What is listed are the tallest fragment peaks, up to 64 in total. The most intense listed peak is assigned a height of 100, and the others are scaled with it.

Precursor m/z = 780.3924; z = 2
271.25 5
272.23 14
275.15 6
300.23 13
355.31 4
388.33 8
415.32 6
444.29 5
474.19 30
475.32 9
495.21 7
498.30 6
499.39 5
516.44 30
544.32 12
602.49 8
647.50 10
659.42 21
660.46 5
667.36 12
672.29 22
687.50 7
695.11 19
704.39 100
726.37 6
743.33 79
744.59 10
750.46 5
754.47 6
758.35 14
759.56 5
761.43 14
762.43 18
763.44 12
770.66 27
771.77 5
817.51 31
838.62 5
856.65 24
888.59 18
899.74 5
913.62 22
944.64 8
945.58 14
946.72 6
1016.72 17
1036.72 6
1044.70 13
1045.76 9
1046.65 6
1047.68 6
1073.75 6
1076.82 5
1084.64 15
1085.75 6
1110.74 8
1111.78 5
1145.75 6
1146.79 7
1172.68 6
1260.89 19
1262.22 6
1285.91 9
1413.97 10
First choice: [+57.0215]-IEDEQALGMQLQK - highly likely
Modified residues: carbamidomethylation on the N-terminus | Elemental formula: C65H110N18O24S | Intensity explained: 59% | Backbone bonds with an ion: 11 of 12 | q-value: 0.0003 | Precursor neutral mass: 1558.770 Da | Stretches of unproven order: I1-E2
Assigned peaks: 272.23 a(2), 275.15 y(2), 300.23 b(2), 388.33 y(3), 415.32 b(3), 498.30 y(4)-H2O, 516.44 y(4), 544.32 b(4), 647.50 y(5), 672.29 b(5), 687.50 y(6)-NH3, 704.39 y(6), 726.37 b(6)-NH3, 743.33 b(6), 817.51 y(7), 838.62 b(7)-H2O, 856.65 b(7), 888.59 y(8), 913.62 b(8), 1016.72 y(9), 1044.70 b(9), 1045.76 b(9) isotope, 1145.75 y(10), 1172.68 b(10), 1260.89 y(11), 1285.91 b(11), 1413.97 b(12)

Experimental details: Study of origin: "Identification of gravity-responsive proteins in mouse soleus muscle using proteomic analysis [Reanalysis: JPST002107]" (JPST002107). Organism: Mus musculus. Proteolysis was carried out with trypsin. Spectra from LTQ Orbitrap Elite, fragmentation method CID. The fragment scans are low resolution (about ±0.5 m/z).